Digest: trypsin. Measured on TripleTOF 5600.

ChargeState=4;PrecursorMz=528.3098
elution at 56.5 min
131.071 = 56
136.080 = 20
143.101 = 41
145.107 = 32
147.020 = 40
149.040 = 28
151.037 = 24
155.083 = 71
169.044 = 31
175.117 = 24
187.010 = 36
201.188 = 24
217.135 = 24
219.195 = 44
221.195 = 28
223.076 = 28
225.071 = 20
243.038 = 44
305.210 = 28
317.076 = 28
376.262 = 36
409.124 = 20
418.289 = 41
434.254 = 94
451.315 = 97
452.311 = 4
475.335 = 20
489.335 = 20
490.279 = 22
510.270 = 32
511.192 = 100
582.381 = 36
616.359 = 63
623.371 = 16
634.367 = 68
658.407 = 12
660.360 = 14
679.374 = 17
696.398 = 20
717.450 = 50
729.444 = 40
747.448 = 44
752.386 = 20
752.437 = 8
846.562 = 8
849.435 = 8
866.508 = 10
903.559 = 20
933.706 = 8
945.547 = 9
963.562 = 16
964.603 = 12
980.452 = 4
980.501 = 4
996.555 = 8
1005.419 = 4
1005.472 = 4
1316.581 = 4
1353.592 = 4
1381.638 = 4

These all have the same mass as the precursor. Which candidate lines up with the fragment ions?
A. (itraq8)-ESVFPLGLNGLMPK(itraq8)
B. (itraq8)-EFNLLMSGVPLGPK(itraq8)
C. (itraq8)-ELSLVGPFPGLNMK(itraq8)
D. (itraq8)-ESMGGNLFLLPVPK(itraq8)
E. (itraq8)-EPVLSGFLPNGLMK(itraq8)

C, i.e. (itraq8)-ELSLVGPFPGLNMK(itraq8).

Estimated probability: 99%
Assigned peaks:
- 451.315: y1
- 696.398: y3
- 866.508: y5
- 963.562: y6
- 434.254: b1
- 634.367: b3
- 747.448: b4
- 903.559: b6
- 679.374: y3-NH3
- 616.359: b3-H2O
- 729.444: b4-H2O
- 305.210: cleaved tag